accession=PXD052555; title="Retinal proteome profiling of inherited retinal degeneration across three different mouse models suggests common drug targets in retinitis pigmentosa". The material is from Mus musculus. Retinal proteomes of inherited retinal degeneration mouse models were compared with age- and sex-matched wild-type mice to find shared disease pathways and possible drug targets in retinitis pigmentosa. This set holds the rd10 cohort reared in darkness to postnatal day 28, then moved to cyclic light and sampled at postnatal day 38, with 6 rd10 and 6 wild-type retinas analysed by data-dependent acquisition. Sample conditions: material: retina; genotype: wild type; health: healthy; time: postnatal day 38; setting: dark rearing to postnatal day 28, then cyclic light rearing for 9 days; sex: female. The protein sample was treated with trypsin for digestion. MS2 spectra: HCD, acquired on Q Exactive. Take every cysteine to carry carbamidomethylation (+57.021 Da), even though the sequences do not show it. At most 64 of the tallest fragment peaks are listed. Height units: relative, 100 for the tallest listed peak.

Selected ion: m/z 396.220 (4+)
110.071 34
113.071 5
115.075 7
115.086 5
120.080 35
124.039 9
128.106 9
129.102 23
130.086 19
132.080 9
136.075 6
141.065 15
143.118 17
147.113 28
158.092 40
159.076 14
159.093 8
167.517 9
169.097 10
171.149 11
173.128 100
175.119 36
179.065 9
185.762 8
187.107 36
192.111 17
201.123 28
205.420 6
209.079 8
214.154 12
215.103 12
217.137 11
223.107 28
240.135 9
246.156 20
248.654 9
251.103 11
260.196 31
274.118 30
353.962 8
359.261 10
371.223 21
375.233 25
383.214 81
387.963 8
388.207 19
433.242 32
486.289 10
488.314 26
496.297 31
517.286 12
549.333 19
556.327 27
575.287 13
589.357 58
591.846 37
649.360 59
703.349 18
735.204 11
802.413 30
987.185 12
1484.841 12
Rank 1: NAVDAFRVNVIHAR [confident, 99%]
PTMs: none
Calculated monoisotopic mass: 1580.8536 Da
Share of listed intensity explained: 37%
Bond coverage: 7 of 13
Species: Mus musculus
Observed mass: 1580.851 Da
Order not shown by the fragments: N1-V3, F6-V10
Fragment annotation:
110.071 34 immonium H
113.071 5 unknown
115.075 7 unknown
115.086 5 unknown
120.080 35 immonium F
124.039 9 unknown
128.106 9 unknown
129.102 23 unknown
130.086 19 unknown
132.080 9 unknown
136.075 6 unknown
141.065 15 unknown
143.118 17 unknown
147.113 28 unknown
158.092 40 a(2)
159.076 14 unknown
159.093 8 unknown
167.517 9 unknown
169.097 10 unknown
171.149 11 unknown
173.128 100 unknown
175.119 36 y(1)
179.065 9 unknown
185.762 8 unknown
187.107 36 unknown
192.111 17 y(3)^2
201.123 28 unknown
205.420 6 unknown
209.079 8 unknown
214.154 12 unknown
215.103 12 unknown
217.137 11 unknown
223.107 28 unknown
240.135 9 unknown
246.156 20 y(2)
248.654 9 y(4)^2
251.103 11 unknown
260.196 31 unknown
274.118 30 unknown
353.962 8 unknown
359.261 10 unknown
371.223 21 y(9)^3
375.233 25 unknown
383.214 81 y(3)
387.963 8 unknown
388.207 19 unknown
433.242 32 y(11)^3
486.289 10 unknown
488.314 26 unknown
496.297 31 y(4)
517.286 12 int FRVN
549.333 19 unknown
556.327 27 y(9)^2
575.287 13 unknown
589.357 58 unknown
591.846 37 y(10)^2
649.360 59 y(11)^2
703.349 18 unknown
735.204 11 unknown
802.413 30 unknown
987.185 12 unknown
1484.841 12 unknown